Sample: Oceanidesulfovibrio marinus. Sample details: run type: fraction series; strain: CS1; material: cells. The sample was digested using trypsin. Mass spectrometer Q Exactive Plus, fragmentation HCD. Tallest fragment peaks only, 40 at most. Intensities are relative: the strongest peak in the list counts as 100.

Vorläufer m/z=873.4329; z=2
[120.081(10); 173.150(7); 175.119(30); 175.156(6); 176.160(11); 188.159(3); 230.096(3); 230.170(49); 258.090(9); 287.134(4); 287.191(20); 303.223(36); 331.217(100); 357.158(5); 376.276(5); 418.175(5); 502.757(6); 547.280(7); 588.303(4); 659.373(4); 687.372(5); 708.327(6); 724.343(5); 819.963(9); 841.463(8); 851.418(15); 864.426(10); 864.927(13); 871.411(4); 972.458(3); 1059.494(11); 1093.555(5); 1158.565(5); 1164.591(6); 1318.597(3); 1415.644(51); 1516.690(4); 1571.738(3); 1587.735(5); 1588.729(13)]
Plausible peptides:
1. (tmt)-TPC(cam)VSTFAAFMER 0.99
PTMs: a TMT 6/10/11-plex tag on the N-terminus and carbamidomethylation on C3
Elemental formula: C74[13C]4H121N18[15N]O22S2
Mass error: +1.9 ppm
Explained intensity: 77%
Cleavages seen: 10 of 12
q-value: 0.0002
Peak assignments: b1 331.217, y12 1415.644, whole tag 230.170, a1 303.223, y1 175.119, parent-NH3++ 864.927, y9 1059.494, parent-H2O++ 864.426, immonium F 120.081, int(PC(cam)) 258.090, y12++ 708.327, b9 1164.591, b4 687.372, y10 1158.565, y3-NH3 418.175, y6 724.343, int(PC(cam)V) 357.158, b8 1093.555, a4 659.373, y7 871.411, b3 588.303, y2-NH3 287.134, y8 972.458, y11 1318.597, int(PC(cam)-CO) 230.096, b12 1571.738